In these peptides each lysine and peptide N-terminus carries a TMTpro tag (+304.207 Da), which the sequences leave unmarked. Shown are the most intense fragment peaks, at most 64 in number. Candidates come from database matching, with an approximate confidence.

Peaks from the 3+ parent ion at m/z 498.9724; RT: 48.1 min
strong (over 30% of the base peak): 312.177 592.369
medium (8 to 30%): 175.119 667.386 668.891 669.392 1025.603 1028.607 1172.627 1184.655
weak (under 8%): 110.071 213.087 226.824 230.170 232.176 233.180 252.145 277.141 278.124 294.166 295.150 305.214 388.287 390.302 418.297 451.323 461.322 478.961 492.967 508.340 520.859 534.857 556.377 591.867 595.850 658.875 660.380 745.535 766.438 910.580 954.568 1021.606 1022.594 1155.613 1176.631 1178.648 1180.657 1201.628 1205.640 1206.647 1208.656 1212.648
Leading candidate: LKAFDHR
Reliability: probable
PTMs: only the fixed ones
Elemental formula: C56[13C]14H113N15[15N]4O16
Monoisotopic mass: 1493.8964 Da
Precursor mass error: -0.7 ppm
Matched intensity: 56%
Bond coverage: 5 of 6
Precursor neutral mass: 1493.895 Da
Peak annotations:
312.177,y2
592.369,b5++
175.119,y1
294.166,y2-H2O
110.071,imm(H)
418.297,b1
295.150,y2-NH3
305.214,tag ion
766.438,internal KAFD
492.967,parent-H2O+++
461.322,b3++
534.857,b4++
390.302,a1

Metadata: The proteins had been digested by trypsin. Instrument of acquisition: Orbitrap Fusion Lumos.